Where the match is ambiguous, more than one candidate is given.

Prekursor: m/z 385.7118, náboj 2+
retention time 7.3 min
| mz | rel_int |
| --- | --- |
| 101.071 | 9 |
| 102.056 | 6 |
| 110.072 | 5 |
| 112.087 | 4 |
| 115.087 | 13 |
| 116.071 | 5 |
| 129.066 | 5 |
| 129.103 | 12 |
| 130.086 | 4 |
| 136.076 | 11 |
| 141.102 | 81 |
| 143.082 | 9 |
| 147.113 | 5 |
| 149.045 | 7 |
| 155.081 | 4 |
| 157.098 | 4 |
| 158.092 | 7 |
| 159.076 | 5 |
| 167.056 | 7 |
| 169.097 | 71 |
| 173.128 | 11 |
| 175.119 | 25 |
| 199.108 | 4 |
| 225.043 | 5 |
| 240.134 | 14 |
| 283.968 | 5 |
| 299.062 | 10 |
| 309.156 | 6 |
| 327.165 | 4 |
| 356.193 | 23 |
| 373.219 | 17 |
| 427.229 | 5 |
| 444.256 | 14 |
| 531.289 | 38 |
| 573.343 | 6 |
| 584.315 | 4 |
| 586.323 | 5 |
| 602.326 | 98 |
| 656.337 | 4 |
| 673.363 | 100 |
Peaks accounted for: y1 175.119, y3 373.219, y4 444.256, y5 531.289, y6 602.326, y7 673.363, b2 169.097, b3 240.134, b4 327.165, y1-NH3 158.092, y3-NH3 356.193, y4-NH3 427.229, y6-H2O 584.315, y7-NH3 656.337, b4-H2O 309.156, a2 141.102, int AA-CO 115.087, int AA 143.082, int AS 159.076, int PT 199.108, R-NH3 immonium 112.087
Peptide: PAASAPTR - high
Modified residues: none
Chemical formula: C32H55N11O11
Calculated monoisotopic mass: 769.4083 Da
Mass error: +1.0 ppm
Intensity explained: 81%
Cleavages seen: 6 of 7
Measured neutral mass: 769.409 Da

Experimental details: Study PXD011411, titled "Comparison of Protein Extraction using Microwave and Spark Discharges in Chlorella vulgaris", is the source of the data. Species sampled: Chlorella vulgaris. Experimental condition: material: whole cells; treatment: spark discharge; extract: pellet; time: directly processed. Digested with trypsin. The spectra come from Q Exactive, and fragmentation was by HCD.